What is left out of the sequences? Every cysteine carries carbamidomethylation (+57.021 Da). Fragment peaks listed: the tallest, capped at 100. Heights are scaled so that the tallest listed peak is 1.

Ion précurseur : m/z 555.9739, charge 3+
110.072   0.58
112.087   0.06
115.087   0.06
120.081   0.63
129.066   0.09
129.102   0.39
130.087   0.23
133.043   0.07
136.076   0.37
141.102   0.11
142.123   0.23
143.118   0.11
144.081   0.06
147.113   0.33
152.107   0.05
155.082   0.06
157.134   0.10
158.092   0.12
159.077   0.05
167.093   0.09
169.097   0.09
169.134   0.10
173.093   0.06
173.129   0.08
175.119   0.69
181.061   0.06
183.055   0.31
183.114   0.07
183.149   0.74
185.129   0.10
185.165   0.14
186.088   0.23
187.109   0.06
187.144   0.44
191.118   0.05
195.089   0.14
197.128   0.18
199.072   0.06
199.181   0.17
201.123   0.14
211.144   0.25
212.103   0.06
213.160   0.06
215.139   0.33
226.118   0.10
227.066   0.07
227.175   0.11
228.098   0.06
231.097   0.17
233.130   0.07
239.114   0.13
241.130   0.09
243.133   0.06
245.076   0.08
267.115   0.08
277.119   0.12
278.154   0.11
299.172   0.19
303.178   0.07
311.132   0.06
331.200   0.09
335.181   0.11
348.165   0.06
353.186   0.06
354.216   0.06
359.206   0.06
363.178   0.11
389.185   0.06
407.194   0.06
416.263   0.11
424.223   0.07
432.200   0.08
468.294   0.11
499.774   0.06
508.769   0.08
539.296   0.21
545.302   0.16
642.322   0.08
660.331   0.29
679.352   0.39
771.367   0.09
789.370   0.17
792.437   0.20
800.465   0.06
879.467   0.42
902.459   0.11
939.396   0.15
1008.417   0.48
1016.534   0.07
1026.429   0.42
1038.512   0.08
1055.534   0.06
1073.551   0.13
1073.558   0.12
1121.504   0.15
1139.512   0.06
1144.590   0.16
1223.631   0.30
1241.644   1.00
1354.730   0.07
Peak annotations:
y1 +R 175.119
y6 679.352
y7 +L 792.437
y8 +S 879.467
y9 +H 1016.534
y9 2+ 508.769
y10 +G 1073.551
y11 +A 1144.590
y12 +P 1241.644
y13 +L 1354.730
b2 +IT 215.139
y1-NH3 158.092
y2-NH3 348.165
y10-H2O 1055.534
y12-H2O 1223.631
b2-H2O 197.128
a2 187.144
PAG internal 226.118
PAGH internal 363.178
imm H 110.072
imm R-NH3 112.087
Top candidate: ITPLPAGHSLGGTVW[+3.9949]R
Match confidence: fairly confident, 90%
Alternative assignments: n/a
Elemental formula: C75H120N22O21 | Calculated monoisotopic mass: 1664.8998 Da | Matched intensity: 34% | Bonds covered: 10 of 15 | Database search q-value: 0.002

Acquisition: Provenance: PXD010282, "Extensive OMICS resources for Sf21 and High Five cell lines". Species in the dataset: Spodoptera frugiperda and Trichoplusia ni. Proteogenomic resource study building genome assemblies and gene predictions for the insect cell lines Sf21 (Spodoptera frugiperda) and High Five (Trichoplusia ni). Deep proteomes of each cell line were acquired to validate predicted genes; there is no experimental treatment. Conditions of this sample: strain: Sf21; material: cells; extract: tryptic peptides, high pH reversed-phase prefractionated; method: MaxQuant Andromeda peak list, HCD FTMS. The proteins had been digested by trypsin. The software merged each recognised isotope cluster into one peak at charge 1.